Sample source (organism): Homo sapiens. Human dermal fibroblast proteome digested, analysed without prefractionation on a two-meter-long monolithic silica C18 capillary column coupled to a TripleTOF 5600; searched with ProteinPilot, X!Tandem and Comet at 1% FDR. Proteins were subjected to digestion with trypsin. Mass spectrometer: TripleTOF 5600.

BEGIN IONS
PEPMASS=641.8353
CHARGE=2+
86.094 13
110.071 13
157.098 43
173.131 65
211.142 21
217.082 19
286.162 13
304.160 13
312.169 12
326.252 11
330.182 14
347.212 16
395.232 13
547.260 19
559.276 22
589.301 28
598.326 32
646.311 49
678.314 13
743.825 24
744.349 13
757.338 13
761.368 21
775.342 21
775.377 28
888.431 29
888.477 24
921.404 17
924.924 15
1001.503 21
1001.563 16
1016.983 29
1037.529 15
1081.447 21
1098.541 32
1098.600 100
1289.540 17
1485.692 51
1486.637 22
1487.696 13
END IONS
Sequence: SPPLLESPDATR (0.90)
Modifications: none; Calculated monoisotopic mass: 1281.6565 Da; Explained intensity: 34%; Protein: Sorting nexin-17 (SNX17, Q15036); Position in protein: 415-426; Organism: Homo sapiens; Residues the ladder does not order: P3-L4, L5-E6, P8-R12
Assigned peaks: 86.09 (imm(L/I)); 157.10 (a2+); 330.18 (y3-NH3+); 395.23 (b4+); 559.28 (y5+); 598.33 (y11++); 646.31 (y6+); 757.34 (y7-H2O+); 888.43 (y8+); 1098.60 (y10+)